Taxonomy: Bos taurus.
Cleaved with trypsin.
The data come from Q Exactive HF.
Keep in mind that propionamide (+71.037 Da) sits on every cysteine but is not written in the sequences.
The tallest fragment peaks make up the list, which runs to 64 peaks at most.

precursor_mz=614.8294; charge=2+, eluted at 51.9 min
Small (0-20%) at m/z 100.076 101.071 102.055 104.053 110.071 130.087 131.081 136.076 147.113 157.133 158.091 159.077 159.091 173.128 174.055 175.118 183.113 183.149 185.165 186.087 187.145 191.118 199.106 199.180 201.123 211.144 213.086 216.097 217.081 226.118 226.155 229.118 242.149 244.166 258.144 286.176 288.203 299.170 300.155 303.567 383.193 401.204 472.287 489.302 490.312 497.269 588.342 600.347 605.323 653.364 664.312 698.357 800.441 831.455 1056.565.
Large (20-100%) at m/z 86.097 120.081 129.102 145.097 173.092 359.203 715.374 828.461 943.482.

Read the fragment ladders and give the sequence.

The precursor at m/z 614.8294, charge 2+, has a neutral mass of 1227.644 Da.

Starting from water plus a proton (19.018), the y series reads from the C-terminus:
y1 175.118: +156.100 = R
y3 359.203: +184.085 = perhaps P + S (order unknown)
y4 472.287: +113.084 = L/I
y5 600.347: +128.060 = Q
y6 715.374: +115.027 = D
y7 828.461: +113.087 = L/I
y8 943.482: +115.021 = D
y9 1056.565: +113.083 = L/I
Interval from the last y ion to the full peptide (MH+): 172.09 = perhaps A + T (order unknown)

b-ion ladder, read starting at the N-terminus, from a single proton (1.007):
b2 173.092: +172.085 = perhaps A + T (order unknown)
b3 286.176: +113.084 = L/I
b4 401.204: +115.028 = D

The steps fix <gap 172.085>LDLDQL<gap 184.085>R, where a mass stands for residues that they leave open. L = Leu or Ile.

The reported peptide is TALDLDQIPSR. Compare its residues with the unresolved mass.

172.085 Da is TA, whose residues add up to 172.085.
184.085 Da is PS, whose residues add up to 184.085.
Calculated mass 1227.646 Da; observed 1227.644 Da.

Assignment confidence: 99%
Peaks accounted for:
86.10: imm(L/I)
173.09: b(2)
359.20: y(3)
943.48: y(8)
715.37: y(6)
145.10: a(2)
828.46: y(7)
600.35: y(5)
1056.57: y(9)
175.12: y(1)
101.07: imm(Q)
472.29: y(4)
401.20: b(4)
229.12: internal LD
201.12: internal LD-28
300.16: internal ALD
242.15: internal QI
211.14: internal IP
383.19: b(4)-18
286.18: b(3)
158.09: y(1)-17
183.15: internal IP-28